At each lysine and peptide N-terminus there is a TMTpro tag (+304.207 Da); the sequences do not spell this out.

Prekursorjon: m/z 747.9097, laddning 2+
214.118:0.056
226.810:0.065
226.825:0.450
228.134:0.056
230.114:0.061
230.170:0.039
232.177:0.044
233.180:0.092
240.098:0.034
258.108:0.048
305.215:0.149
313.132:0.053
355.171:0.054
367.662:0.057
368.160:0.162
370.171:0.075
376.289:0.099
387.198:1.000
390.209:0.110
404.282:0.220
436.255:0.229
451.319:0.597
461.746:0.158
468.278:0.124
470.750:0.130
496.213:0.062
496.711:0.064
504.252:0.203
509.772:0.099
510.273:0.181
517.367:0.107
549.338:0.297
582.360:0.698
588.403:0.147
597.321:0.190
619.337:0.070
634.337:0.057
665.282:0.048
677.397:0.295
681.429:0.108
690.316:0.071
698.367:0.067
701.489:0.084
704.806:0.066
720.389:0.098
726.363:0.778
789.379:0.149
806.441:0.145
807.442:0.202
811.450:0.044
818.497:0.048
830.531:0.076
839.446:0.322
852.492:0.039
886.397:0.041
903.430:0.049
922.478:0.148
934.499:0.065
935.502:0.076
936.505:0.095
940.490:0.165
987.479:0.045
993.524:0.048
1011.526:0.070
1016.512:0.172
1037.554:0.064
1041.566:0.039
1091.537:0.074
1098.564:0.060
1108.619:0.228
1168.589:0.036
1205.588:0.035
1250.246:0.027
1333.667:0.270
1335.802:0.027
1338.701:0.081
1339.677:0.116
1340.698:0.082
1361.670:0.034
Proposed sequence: VIAIEYDPN(+0.98)R
Posterior probability: 90%
Other candidates: none found
Error: -0.1 ppm; Intensity explained: 21%; Protein: Large ribosomal subunit protein uL2 (rplB, Q6MJ17); Residues: 78-87; Species: Bdellovibrio bacteriovorus; Neutral mass: 1493.805 Da; Order taken from the database: Y6-D7, P8-R10
Peak identities: 305.215 = intact tag, 370.171 = y3-NH3, 376.289 = a1, 387.198 = y3, 404.282 = b1, 517.367 = b2, 588.403 = b3, 665.282 = y5, 701.489 = b4, 830.531 = b5, 1091.537 = y9, 1108.619 = b7

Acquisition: Proteins were subjected to digestion with trypsin. The measurements were made on Orbitrap Fusion Lumos.